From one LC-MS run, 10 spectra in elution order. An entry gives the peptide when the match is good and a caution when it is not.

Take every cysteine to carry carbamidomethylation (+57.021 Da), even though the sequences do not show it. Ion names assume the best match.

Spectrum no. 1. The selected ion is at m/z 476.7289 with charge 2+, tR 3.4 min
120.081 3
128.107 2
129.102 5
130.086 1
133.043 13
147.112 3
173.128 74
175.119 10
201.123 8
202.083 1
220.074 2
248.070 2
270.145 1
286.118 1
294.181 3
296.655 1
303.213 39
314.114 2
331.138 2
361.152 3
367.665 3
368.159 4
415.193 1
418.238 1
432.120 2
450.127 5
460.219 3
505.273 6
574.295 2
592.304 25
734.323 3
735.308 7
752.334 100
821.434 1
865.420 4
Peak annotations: no ion series assigned
Ranked matches: not identified

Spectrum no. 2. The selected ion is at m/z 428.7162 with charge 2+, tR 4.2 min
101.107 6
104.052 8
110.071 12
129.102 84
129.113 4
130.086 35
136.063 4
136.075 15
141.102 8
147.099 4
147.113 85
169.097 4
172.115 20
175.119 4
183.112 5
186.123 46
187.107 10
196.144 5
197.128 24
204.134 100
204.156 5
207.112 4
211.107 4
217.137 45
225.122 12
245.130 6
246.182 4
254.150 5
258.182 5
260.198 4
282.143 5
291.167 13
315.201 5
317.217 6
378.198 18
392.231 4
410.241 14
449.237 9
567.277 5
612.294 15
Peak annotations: no ion series assigned
Ranked matches: no confident match

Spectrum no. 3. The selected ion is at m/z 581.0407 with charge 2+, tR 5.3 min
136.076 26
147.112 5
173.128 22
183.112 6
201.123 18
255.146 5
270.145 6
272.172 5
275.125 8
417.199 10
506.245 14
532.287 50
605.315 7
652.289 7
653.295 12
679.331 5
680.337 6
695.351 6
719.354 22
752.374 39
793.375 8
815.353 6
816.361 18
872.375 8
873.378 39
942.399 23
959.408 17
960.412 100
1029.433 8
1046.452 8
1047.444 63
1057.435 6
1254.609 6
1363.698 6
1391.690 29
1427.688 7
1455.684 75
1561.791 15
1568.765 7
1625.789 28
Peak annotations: no ion series assigned
Ranked matches: unassigned

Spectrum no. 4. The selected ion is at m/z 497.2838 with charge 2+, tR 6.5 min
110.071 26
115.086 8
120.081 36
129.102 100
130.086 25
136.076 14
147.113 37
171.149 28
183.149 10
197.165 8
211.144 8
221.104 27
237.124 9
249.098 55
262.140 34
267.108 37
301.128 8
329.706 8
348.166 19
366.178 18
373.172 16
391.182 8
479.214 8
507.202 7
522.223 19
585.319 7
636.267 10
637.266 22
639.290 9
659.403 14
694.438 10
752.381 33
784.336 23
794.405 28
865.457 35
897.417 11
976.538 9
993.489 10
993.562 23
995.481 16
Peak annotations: no ion series assigned
Ranked matches: unidentified

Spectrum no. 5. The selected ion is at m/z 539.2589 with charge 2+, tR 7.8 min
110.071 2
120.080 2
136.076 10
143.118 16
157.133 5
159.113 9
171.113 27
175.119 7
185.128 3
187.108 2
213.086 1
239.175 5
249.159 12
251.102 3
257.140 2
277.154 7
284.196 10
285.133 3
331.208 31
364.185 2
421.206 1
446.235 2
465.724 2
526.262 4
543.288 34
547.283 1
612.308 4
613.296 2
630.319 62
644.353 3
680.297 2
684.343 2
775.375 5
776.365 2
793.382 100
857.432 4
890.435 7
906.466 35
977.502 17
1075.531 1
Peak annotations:
175.12: y1
680.30: y5
793.38: y6
465.72: y7(2+)
285.13: b2
775.38: y6-H2O
257.14: a2
110.07: immonium H
120.08: immonium F
Ranked matches:
#1 FHLQDFDR	60%

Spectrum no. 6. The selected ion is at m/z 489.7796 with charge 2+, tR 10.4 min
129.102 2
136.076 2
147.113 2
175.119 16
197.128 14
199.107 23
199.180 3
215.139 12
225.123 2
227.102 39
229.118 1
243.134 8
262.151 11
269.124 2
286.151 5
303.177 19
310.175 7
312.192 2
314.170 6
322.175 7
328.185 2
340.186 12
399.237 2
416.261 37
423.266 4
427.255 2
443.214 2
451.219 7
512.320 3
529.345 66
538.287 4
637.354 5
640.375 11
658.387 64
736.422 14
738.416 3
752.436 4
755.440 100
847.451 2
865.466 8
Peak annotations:
147.11: y1
310.18: y2
736.42: y6
865.47: y7
243.13: b2
314.17: b3
443.21: b4
129.10: y1-H2O
847.45: y7-H2O
225.12: b2-H2O
538.29: b5-H2O
215.14: a2
136.08: immonium Y
Ranked matches:
#1 LEAELLYK	90%
Residues whose order the peaks leave open: none

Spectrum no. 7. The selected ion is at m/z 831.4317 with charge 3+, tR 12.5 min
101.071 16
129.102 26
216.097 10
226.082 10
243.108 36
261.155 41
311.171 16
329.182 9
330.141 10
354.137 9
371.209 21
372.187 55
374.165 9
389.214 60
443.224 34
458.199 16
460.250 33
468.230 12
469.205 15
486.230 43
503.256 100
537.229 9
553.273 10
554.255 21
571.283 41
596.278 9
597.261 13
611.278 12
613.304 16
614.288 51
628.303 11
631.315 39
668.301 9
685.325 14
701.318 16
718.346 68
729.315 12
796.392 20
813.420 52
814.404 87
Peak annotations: no ion series assigned
Ranked matches: no confident match

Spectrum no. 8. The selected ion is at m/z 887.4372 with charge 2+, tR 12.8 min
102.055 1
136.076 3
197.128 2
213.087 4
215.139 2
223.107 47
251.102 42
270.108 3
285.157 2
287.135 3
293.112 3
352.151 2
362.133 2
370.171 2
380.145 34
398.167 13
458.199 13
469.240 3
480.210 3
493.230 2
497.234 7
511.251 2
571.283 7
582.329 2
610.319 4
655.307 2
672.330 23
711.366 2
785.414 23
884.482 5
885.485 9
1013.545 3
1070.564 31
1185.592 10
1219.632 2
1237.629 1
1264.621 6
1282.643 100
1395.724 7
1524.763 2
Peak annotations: no ion series assigned
Ranked matches: none found

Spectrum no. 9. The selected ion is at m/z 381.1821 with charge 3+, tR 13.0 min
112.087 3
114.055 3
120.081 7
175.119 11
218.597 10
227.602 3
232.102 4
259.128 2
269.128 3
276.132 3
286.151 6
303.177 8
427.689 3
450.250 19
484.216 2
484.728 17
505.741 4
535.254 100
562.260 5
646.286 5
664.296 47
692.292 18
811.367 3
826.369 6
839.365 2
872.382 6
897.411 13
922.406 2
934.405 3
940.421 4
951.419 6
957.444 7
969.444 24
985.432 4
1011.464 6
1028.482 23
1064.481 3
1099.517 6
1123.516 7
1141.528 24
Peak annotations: no ion series assigned
Ranked matches: no reliable match

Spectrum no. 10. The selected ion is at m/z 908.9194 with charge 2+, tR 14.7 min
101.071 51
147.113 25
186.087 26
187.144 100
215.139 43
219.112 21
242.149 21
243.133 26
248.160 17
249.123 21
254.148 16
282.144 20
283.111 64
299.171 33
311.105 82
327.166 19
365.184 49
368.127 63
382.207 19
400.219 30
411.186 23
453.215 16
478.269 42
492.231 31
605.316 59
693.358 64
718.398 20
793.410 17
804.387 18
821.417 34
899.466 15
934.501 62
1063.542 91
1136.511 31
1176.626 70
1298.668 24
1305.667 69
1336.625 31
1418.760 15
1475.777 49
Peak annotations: no ion series assigned
Ranked matches: unassigned

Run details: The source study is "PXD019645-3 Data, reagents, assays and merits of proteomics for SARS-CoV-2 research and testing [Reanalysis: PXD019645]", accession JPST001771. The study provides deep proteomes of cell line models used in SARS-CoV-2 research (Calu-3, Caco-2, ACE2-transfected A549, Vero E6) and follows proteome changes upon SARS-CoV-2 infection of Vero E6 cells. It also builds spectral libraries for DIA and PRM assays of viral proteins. Recorded for this sample: material: cells. The digestion used trypsin. Acquisition was done on Orbitrap Fusion Lumos.